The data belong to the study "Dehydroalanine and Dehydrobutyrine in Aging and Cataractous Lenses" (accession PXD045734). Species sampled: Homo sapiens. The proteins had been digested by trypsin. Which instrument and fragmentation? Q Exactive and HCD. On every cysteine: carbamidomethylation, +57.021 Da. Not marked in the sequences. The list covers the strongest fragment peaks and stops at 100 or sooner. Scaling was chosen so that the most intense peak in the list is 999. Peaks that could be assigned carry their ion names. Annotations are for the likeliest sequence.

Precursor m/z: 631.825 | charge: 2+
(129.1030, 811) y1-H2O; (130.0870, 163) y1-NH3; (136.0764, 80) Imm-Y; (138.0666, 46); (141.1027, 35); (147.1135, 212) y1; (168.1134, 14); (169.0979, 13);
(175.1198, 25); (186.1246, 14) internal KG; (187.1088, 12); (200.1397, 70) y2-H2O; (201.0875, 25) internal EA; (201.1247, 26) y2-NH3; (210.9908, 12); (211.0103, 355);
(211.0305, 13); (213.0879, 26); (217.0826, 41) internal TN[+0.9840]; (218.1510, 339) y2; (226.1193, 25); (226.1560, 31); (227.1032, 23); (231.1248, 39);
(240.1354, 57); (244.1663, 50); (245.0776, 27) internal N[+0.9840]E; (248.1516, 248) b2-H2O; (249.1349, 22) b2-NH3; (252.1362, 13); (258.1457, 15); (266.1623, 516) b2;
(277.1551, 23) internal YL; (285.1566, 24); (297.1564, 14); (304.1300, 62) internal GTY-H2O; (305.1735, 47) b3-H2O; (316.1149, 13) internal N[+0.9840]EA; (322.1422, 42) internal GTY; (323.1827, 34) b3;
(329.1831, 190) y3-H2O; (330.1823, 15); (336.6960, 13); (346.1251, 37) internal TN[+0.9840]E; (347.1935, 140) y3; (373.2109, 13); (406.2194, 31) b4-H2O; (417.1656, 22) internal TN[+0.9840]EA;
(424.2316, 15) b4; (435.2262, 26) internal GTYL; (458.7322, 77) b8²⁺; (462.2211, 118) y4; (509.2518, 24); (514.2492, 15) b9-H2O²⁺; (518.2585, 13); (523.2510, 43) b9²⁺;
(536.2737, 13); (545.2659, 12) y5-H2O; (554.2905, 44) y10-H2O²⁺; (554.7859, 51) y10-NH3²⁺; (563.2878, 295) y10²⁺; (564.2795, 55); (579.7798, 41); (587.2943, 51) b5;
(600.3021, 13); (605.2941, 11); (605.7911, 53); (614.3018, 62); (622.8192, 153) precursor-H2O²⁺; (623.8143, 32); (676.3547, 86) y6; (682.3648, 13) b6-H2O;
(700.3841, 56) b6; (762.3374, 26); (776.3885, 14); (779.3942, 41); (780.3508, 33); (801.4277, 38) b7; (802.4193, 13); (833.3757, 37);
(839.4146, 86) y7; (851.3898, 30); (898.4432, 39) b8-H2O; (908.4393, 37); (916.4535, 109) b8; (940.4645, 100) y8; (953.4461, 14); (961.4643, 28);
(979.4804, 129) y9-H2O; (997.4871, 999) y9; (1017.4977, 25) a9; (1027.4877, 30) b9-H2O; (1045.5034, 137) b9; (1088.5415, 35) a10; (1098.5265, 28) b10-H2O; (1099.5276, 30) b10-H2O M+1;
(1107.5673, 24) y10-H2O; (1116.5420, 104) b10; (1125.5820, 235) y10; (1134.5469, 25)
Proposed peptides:
1. HKGTYLTN[+0.9840]EAK (prob. 99%)
PTMs: deamidation on N8; Intensity explained: 81%; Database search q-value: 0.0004; Source protein: Cell adhesion molecule 2 (CADM2, Q8N3J6); Residues: 395-405; Taxon: Homo sapiens; Measured neutral mass: 1261.635 Da; Order taken from the database: none